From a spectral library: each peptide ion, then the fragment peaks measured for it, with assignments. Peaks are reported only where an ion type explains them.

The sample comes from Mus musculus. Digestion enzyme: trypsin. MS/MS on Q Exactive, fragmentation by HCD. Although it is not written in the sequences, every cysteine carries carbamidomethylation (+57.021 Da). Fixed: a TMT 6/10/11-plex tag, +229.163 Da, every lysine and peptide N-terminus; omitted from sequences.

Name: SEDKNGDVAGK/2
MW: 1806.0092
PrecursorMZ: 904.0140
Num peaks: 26
230.171 100 cleaved tag
289.208 4 a1
317.203 12 b1
376.275 20 y1
433.298 36 y2
446.246 13 b2
504.335 25 y3
536.293 6 b6-H2O²⁺
561.272 42 b3
602.815 21 b7²⁺
603.404 66 y4
623.880 53 y8²⁺
644.358 6 DKNG internal
652.352 3 b8²⁺
681.397 5 y9²⁺
687.869 9 b9²⁺
716.381 4 b10²⁺
775.452 10 y6
889.498 12 y7
895.008 16 p-H2O²⁺
895.502 27 p-NH3²⁺
918.529 3 b4
1032.574 6 b5
1204.619 40 b7
1246.757 14 y8
1374.723 5 b9
Confidence: firm, 99%